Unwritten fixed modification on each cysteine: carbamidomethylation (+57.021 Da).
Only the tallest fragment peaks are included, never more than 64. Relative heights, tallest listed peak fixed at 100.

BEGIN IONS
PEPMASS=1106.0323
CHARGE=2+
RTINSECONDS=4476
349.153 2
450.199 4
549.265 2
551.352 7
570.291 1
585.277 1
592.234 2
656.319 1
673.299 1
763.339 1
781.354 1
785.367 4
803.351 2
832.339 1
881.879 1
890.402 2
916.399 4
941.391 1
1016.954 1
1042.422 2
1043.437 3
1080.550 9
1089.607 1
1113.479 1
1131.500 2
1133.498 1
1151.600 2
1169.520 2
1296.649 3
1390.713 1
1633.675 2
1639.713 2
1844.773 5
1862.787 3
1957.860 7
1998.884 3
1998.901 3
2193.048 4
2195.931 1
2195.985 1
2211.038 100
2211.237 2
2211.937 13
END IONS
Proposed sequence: IVGGEEAEMGSAPWQVM[Oxidation]LYK [90%]
Elemental formula: C98H151N23O31S2; Calculated monoisotopic mass: 2210.0388 Da; Explained intensity: 59%; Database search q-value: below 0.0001; Measured neutral mass: 2210.050 Da; Residues whose order the peaks leave open: I1-V2, G3-E6, G10-S11, P13-V16, M17-K20
Peak identities: 570.291 y4+, 1080.550 y8+, 1151.600 y9+ +A, 1998.901 y18+, 585.277 b6+, 656.319 b7+ +A, 785.367 b8+ +E, 916.399 b9+ +M, 1131.500 b12+ +GSA, 1113.479 b12-H2O+, 2211.038 prec+
Looks chimeric with: GSTCVSVQAACFYNIPPPIK, 2+, precursor 1105.04. Ions: 551.352 y5+, 592.234 b6+, 890.402 b9+, 1390.713 y12+

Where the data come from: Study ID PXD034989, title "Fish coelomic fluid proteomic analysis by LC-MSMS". Proteins were cut into peptides with trypsin. MS/MS acquired on timsTOF Pro.